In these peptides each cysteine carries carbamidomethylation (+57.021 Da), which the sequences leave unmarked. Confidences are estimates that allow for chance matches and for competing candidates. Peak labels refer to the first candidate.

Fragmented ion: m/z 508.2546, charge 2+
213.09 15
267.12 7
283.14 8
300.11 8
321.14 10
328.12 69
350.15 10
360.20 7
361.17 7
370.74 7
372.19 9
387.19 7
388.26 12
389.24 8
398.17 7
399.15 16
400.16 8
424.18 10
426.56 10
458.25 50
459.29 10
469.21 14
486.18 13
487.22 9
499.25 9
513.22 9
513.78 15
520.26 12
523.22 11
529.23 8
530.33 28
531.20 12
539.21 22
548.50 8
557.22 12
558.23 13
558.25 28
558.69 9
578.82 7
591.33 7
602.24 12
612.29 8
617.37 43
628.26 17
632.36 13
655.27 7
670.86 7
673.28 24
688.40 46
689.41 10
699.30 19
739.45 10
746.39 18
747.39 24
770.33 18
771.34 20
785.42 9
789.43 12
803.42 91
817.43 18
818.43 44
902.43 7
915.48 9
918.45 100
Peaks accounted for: {"388.26": "y4", "459.29": "y5 +A", "530.33": "y6 +A", "617.37": "y7 +S", "688.40": "y8 +A", "803.42": "y9 +D", "918.45": "y10 +D", "213.09": "b2 +PD", "328.12": "b3 +D", "399.15": "b4 +A", "486.18": "b5 +S", "557.22": "b6 +A", "628.26": "b7 +A", "699.30": "b8 +A", "770.33": "b9 +A", "785.42": "y9-H2O", "539.21": "b6-H2O", "499.25": "parent-H2O²⁺"}
Peptide call: PDDASAAAAVK
Confidence: confident
Lower-ranked matches: none in contention
Elemental formula: C42H70N12O17
Calculated monoisotopic mass: 1014.4982 Da
Precursor error: -3.5 ppm
Backbone bonds with an ion: 9 of 10
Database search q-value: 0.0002
Precursor neutral mass: 1014.495 Da

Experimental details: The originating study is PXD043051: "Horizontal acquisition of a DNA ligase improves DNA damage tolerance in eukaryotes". The sample is from Adineta vaga. The sample: material: whole animal soluble protein extract. Protein digestion was performed with trypsin. The instrument used was timsTOF Pro.